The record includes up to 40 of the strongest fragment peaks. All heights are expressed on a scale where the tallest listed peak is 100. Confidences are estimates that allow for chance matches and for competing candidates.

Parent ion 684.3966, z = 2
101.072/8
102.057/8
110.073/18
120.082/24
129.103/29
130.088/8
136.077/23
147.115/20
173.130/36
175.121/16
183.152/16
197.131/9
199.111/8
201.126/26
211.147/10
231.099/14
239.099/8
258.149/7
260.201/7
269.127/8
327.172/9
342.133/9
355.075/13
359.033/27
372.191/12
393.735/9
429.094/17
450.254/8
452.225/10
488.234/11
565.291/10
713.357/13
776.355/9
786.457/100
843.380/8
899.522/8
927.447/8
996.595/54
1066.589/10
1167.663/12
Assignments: y8 at 786.457, y10 at 996.595, a2 at 173.130, b2 at 201.126, int PI-CO at 183.152, y1 at 175.121, b4 at 372.191, y12 at 1167.663, int PI at 211.147, b5-NH3 at 452.225, y8^2+ at 393.735, int GNP at 269.127, int PT at 199.111, b3 at 258.149
Candidate peptides:
* SIGNPIPTVVSGAR, fairly high, 85%
Chemical formula: C59H102N18O19
Calculated monoisotopic mass: 1366.7569 Da
Explained intensity: 49%
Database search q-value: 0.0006
Species: Homo sapiens
Precursor neutral mass: 1366.779 Da
Residues the ladder does not order: S1-I2, P5-I6, P7-A13

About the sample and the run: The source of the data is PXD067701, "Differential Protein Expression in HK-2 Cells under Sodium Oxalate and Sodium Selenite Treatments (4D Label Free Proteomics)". The origin of the sample is Homo sapiens. Conditions of this sample: strain: HK-2; material: cells; treatment: sodium oxalate. Protease: trypsin. Instrument used: Q Exactive. Fragmentation used: HCD.